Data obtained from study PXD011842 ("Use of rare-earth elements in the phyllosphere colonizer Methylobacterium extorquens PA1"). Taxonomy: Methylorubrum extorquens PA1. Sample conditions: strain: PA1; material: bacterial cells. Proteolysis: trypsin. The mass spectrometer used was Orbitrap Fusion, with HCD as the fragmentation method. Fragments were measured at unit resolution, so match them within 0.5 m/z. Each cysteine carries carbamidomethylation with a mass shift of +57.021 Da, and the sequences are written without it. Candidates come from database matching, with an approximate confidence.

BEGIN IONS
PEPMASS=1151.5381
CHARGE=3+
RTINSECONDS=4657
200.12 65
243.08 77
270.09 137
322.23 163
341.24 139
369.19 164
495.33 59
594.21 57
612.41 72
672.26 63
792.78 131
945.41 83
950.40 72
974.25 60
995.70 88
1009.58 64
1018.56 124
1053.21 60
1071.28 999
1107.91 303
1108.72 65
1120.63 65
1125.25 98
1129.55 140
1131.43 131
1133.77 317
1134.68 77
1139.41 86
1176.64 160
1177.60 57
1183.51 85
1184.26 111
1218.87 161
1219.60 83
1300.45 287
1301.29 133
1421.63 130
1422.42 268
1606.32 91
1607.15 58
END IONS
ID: [Carbamyl]-AQPGDVGSVYAVGSEEGGHEAVHPELGTLEDFR 30%
Measured neutral mass: 3451.592 Da
Interpreted peaks: b(2) = 243.08, y(2) = 322.23, a(4) = 369.19, b(5)-NH3 = 495.33, y(8) = 950.40, y(31)+++ = 1071.28, y(32)-H2O+++ or y(32)-NH3+++ = 1107.91, y(21)++ = 1133.77, b(23)++ = 1139.41, y(10) = 1176.64, y(10) isotope = 1177.60, y(22)++ = 1183.51, y(23)++ = 1218.87, y(24)++ = 1300.45, y(27)++ = 1421.63